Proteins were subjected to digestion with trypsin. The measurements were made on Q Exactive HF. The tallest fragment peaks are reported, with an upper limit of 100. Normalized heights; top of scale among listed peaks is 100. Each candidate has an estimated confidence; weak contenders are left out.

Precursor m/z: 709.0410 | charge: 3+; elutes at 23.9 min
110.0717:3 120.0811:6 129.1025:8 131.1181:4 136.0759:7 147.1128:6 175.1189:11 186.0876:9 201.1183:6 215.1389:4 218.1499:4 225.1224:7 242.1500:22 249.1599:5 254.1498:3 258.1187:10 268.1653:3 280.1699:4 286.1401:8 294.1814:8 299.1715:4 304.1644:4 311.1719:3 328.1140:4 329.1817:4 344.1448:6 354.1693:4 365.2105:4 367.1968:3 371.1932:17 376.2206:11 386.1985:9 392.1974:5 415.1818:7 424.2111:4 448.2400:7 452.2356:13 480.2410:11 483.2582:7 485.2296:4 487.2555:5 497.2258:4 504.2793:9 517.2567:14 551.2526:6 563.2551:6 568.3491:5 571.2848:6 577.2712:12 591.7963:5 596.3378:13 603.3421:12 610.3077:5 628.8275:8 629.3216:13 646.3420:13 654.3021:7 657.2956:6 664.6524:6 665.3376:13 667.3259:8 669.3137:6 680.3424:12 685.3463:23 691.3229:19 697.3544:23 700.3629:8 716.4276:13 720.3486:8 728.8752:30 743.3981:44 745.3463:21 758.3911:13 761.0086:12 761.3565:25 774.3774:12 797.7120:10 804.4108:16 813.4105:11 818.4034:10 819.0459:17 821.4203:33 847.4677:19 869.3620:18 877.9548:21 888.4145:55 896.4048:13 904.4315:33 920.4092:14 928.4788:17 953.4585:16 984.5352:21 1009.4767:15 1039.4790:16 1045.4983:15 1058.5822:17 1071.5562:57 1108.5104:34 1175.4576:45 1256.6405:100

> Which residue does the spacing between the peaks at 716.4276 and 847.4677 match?
A difference of 131.0401 is observed; it matches methionine (M), residue mass 131.0405.

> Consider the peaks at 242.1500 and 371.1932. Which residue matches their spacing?
The interval measures 129.0432 and matches glutamate (E), residue mass 129.0426.

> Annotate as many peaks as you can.
1256.6405 = y12 | 1071.5562 = y10 | 821.4203 = y16^2 | 728.8752 = y14^2 | 242.1500 = b2 | 984.5352 = y9 | 877.9548 = y17^2 | 847.4677 = y8 | 371.1932 = b3 | 716.4276 = y7 | 603.3421 = y6 | 376.2206 = y4 | 504.2793 = y5 | 628.8275 = y12^2 | 129.1025 = y1-H2O | 225.1224 = b2-NH3 | 147.1128 = y1 | 487.2555 = y5-NH3 | 591.7963 = y11-NH3^2 | 299.1715 = internal-LGQ | 354.1693 = b3-NH3 | 329.1817 = internal-QSI | 110.0717 = Imm-H | 311.1719 = internal-QSI-H2O

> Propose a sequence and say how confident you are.
IQELGQSIGQSHMLVQGATK
ID confidence: 99%
Runners-up: none

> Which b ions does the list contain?
b2 and b3.